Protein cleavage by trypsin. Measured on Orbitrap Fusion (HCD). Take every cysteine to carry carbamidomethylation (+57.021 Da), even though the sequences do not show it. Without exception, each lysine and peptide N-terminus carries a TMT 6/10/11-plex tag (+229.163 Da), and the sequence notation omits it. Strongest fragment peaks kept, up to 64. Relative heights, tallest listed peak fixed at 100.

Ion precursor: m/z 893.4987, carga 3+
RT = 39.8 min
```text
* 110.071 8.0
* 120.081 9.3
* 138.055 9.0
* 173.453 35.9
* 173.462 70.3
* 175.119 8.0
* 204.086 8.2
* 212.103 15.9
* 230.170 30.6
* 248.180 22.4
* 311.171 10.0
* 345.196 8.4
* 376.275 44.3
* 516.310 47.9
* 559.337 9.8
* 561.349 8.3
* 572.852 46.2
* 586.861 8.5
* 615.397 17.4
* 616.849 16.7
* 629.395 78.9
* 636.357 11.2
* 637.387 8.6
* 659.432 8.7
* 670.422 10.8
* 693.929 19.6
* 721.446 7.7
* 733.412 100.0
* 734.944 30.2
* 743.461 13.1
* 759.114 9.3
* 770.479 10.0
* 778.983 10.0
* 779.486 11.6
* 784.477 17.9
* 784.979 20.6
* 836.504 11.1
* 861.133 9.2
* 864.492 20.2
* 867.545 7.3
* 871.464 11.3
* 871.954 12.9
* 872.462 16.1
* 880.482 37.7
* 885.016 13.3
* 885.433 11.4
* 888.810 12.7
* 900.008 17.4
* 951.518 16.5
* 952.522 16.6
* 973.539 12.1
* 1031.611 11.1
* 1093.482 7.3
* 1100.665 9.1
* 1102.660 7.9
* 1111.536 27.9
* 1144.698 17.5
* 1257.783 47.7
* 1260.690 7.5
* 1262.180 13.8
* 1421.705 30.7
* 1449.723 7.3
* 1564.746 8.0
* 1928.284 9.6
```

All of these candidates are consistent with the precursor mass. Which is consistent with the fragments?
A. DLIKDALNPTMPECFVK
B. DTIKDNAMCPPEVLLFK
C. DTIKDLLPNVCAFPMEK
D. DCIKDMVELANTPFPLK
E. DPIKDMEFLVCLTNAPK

C (DTIKDLLPNVCAFPMEK). In terms of matched b and y ions, the counts are 2 for A, 5 for B, 19 for C, 3 for D and 2 for E.

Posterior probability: 0.99
Annotation: y4 (733.412), b7++ (629.395), b5++ (516.310), b7 (1257.783), b6++ (572.852), y1 (376.275), y5 (880.482), y10 (1421.705), tag ion (230.170), b9++ (734.944), y7 (1111.536), b10++ isotope (784.979), b11++ (864.492), b10++ (784.477), b6 (1144.698), b12++ (900.008), y6 isotope (952.522), y6 (951.518), PN internal (212.103), b13++ (973.539), y3 (636.357), b5 (1031.611), PNV internal (311.171), immonium F (120.081), b1 (345.196)